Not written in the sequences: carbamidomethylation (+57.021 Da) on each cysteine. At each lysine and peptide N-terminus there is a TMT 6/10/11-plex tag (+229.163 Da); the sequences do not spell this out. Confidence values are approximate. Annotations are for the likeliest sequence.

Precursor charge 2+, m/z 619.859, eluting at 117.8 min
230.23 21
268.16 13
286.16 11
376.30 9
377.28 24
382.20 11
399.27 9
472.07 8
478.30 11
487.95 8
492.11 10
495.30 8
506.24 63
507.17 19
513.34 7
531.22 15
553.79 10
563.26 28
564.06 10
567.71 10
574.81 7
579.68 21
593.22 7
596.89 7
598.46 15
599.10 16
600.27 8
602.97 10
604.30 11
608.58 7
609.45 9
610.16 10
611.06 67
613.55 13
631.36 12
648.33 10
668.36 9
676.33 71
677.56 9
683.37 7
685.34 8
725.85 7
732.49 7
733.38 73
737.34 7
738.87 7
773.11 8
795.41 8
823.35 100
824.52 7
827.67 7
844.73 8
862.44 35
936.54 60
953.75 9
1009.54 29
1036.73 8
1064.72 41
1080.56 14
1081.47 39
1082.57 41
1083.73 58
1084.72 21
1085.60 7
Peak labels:
286.16  y2-NH3+
377.28  b1+
399.27  y3-NH3+
478.30  a2+
506.24  b2+
507.17  b2+ M+1
563.26  b3+ or y4+
611.06  prec-H2O++
648.33  a4+
676.33  y5+
733.38  y6+
795.41  a5+
823.35  b5+
824.52  b5+ M+1
862.44  y7+
936.54  b6+
Likeliest peptide: FEGLFLQR (firm)
Mods: only the fixed ones
Chemical formula: C56[13C]4H92N13[15N]O14
Monoisotopic mass: 1237.7022 Da
Cleavages seen: 5 of 7
From protein: Uncharacterized protein (PAPYR_2037, A0ABQ8USP7)
Species: Paratrimastix pyriformis
Precursor neutral mass: 1237.703 Da
Stretches of unproven order: L4-F5, Q7-R8

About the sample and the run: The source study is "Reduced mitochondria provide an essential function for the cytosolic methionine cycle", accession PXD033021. Sample origin: Paratrimastix pyriformis. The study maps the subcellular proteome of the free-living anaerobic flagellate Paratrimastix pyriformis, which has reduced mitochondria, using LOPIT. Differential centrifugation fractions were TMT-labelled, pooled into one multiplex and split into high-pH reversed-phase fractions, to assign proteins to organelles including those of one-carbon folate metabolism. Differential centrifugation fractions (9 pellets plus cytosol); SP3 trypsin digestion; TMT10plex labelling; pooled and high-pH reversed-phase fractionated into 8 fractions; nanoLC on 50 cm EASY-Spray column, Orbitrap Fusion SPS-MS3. Conditions of this sample: material: cells; tmt channels: differential centrifugation subcellular fractions (LOPIT). The protein sample was treated with trypsin for digestion. Fragmentation was carried out by CID, with Orbitrap Fusion as the instrument. Expect fragment mass errors of up to 0.5 m/z.